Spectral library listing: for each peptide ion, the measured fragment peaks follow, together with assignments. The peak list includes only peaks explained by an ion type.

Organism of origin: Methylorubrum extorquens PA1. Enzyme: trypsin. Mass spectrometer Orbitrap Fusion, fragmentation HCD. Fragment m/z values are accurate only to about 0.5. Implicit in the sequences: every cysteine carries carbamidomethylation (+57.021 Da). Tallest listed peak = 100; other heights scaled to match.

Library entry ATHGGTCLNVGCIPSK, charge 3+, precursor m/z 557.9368
147.15 , 17 y1
234.26 , 13 y2
331.18 , 96 y3
380.83 , 9 y7++
444.29 , 12 y4
447.73 , 11 b9-H2O++
457.00 , 14 b9++
506.39 , 9 b10++
525.25 , 9 b6
604.40 , 20 y5
661.43 , 100 y6
662.33 , 20 y6 isotope
667.35 , 24 b7-H2O
685.37 , 31 b7
760.39 , 25 y7
798.46 , 14 b8
874.51 , 14 y8
912.48 , 35 b9
Confidence: very high

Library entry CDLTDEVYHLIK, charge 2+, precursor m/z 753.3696
133.13 , 35 a1
147.09 , 40 y1
260.21 , 34 y2
276.00 , 98 b2
389.15 , 81 b3
490.27 , 32 b4
510.29 , 31 y4
673.40 , 49 y5
901.66 , 40 y7
1016.55 , 100 y8
1117.62 , 79 y9
Confidence: very high